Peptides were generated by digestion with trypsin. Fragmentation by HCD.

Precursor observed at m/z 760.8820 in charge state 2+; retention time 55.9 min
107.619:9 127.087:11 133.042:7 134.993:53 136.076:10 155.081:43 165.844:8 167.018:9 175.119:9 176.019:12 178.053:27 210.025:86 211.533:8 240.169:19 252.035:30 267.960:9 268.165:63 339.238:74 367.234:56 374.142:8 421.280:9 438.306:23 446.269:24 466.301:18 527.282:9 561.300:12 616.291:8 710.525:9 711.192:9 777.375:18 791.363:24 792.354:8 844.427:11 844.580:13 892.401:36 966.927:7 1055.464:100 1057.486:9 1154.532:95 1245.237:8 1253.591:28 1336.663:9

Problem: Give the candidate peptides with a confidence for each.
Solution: GPLVVYDTDN[Deamidated]GITR
Probability correct: 99%
Alternatives: nothing close

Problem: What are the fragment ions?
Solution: {"127.087": "a2+", "136.076": "imm(Y)", "155.081": "b2+", "175.119": "y1+", "240.169": "a3+", "268.165": "b3+", "339.238": "a4+", "367.234": "b4+", "438.306": "a5+", "446.269": "y4+", "466.301": "b5+", "561.300": "y5+", "777.375": "y7+", "892.401": "y8+", "1055.464": "y9+", "1057.486": "b10-H2O+", "1154.532": "y10+", "1253.591": "y11+"}